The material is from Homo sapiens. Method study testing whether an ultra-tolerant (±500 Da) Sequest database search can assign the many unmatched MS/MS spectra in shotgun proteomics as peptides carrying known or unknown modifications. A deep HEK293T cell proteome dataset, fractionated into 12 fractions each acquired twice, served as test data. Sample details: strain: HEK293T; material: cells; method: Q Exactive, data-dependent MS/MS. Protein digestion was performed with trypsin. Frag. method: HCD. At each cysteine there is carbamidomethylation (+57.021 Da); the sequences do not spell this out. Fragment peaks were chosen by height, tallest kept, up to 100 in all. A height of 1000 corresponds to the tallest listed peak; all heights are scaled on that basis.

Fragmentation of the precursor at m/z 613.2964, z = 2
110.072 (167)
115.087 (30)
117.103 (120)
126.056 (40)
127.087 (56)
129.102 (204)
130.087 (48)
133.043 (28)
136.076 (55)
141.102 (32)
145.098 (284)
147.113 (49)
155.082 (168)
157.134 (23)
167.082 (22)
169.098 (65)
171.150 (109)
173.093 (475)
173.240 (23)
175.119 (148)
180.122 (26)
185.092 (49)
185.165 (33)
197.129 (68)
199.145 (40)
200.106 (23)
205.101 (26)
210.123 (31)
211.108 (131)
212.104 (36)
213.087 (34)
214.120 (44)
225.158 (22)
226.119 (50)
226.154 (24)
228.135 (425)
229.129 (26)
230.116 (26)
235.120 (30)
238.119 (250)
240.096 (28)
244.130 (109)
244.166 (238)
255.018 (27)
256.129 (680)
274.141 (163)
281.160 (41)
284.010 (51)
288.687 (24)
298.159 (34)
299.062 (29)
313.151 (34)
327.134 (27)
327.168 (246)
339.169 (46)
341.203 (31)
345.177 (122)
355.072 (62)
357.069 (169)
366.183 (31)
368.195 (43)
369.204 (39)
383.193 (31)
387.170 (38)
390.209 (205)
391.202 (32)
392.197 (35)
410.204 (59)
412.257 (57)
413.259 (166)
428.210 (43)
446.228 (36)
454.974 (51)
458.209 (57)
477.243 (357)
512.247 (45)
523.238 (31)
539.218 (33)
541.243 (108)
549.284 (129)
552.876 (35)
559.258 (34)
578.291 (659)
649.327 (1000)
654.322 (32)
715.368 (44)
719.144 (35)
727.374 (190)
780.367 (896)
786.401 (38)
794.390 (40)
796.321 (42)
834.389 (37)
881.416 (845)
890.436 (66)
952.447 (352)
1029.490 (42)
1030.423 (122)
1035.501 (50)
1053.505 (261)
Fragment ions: 175.119 = y1 +R; 390.209 = y4 +GSA; 477.243 = y5 +S; 578.291 = y6 +T; 649.327 = y7 +A; 780.367 = y8 +M; 881.416 = y9 +T; 952.447 = y10 +A; 1053.505 = y11 +T; 173.093 = b2 +AT; 274.141 = b3 +T; 345.177 = b4 +A; 446.228 = b5 +T; 229.129 = y2-NH3; 1035.501 = y11-H2O; 155.082 = b2-H2O; 256.129 = b3-H2O; 327.168 = b4-H2O; 428.210 = b5-H2O; 559.258 = b6-H2O; 145.098 = a2
Peptide call: ATTATMATSGSAR - 99%
Chemical formula: C47H84N16O20S
Monoisotopic mass: 1224.5769 Da
Precursor mass error: +1.1 ppm
Intensity explained: 58%
Source protein: Eukaryotic initiation factor 4A-III (EIF4A3, P38919)
Observed mass: 1224.578 Da